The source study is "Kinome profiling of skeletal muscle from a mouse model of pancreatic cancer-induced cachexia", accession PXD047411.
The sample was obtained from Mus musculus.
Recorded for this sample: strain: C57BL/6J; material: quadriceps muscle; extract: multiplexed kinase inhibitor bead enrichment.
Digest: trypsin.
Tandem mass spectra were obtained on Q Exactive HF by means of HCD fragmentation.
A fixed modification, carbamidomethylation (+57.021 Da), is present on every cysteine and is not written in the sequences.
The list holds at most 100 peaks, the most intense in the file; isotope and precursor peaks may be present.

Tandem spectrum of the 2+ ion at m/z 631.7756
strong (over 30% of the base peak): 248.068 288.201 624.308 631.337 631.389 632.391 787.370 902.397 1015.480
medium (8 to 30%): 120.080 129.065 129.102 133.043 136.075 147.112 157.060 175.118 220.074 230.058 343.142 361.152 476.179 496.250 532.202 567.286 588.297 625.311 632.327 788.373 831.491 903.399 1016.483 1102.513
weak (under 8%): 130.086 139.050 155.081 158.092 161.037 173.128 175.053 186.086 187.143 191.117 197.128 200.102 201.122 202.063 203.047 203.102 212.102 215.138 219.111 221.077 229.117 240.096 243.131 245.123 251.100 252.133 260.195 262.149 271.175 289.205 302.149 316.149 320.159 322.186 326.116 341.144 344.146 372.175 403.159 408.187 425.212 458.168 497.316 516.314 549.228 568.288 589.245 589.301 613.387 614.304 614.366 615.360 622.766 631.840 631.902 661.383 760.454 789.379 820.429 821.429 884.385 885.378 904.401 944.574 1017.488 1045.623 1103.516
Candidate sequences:
1. CSLDYGAAYSR (confidence 0.99)
Mods: only the fixed ones
Monoisotopic mass: 1261.5397 Da
Precursor mass error: -2.4 ppm
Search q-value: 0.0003
Source protein: Titin (Ttn, A2ASS6)
Position in protein: 1766-1776
Termini: one end was not made by the enzyme
Residues whose order the peaks leave open: none
Assigned peaks:
- 129.065: GA internal
- 133.043: a1
- 136.075: immonium Y
- 158.092: y1-NH3
- 173.128: SL-CO internal
- 175.118: y1
- 200.102: GAA internal
- 201.122: SL internal
- 220.074: a2
- 221.077: a2 isotope
- 229.117: LD internal
- 230.058: b2-H2O
- 245.123: y2-NH3
- 248.068: b2
- 251.100: YS internal
- 262.149: y2
- 316.149: SLD internal
- 343.142: b3-H2O
- 344.146: b3-H2O isotope
- 361.152: b3
- 408.187: y3-NH3
- 425.212: y3
- 458.168: b4-H2O
- 476.179: b4
- 496.250: y4
- 567.286: y5
- 568.288: y5 isotope
- 622.766: precursor-H2O++
- 624.308: y6
- 625.311: y6 isotope
- 787.370: y7
- 788.373: y7 isotope
- 789.379: y7 2nd isotope
- 884.385: y8-H2O
- 902.397: y8
- 903.399: y8 isotope
- 904.401: y8 2nd isotope
- 1015.480: y9
- 1016.483: y9 isotope
- 1017.488: y9 2nd isotope
- 1102.513: y10
- 1103.516: y10 isotope